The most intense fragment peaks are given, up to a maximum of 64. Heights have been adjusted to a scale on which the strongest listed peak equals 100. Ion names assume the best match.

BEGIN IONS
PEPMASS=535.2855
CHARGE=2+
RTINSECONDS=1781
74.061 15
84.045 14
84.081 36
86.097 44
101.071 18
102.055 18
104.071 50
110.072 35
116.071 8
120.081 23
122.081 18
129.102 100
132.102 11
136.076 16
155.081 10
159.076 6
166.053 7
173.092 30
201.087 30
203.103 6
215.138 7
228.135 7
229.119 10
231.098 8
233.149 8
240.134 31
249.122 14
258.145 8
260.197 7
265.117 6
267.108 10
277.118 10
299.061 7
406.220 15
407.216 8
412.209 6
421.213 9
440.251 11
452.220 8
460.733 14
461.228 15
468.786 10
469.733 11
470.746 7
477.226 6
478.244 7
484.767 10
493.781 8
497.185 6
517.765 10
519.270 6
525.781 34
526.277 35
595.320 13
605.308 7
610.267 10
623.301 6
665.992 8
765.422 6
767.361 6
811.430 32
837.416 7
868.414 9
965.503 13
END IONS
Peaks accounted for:
132.102	y1
233.149	y2
267.108	b2
595.320	b5
837.416	b7
469.733	b8++
215.138	y2-H2O
460.733	b8-H2O++
461.228	b8-NH3++
526.277	precursor-H2O++
74.061	immonium T
84.045	immonium E-H2O
84.081	immonium K-NH3
86.097	immonium L/I
101.071	immonium Q
102.055	immonium E
110.072	immonium H
Top candidate: HEKLSQNTL
Certainty: strong, 90%
Also possible: none found
Mods: none
Molecular formula: C45H76N14O16
Calculated mass: 1068.5564 Da
Error: +0.1 ppm
Matched intensity: 32%
From protein: Ciliogenesis and planar polarity effector 1 (CPLANE1, Q9H799)
Position in protein: 1527-1535
Taxon: Homo sapiens

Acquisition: Source organism: Homo sapiens. Sample details: strain: HMy2.C1R transfected with HLA-B*40:02; material: B lymphoblastoid cells; extract: HLA class I-bound peptides (W6/32 immunoaffinity, acid elution). Digestion protocol: none (no protease). The peptide ions were fragmented by HCD; the mass spectrometer was Q Exactive.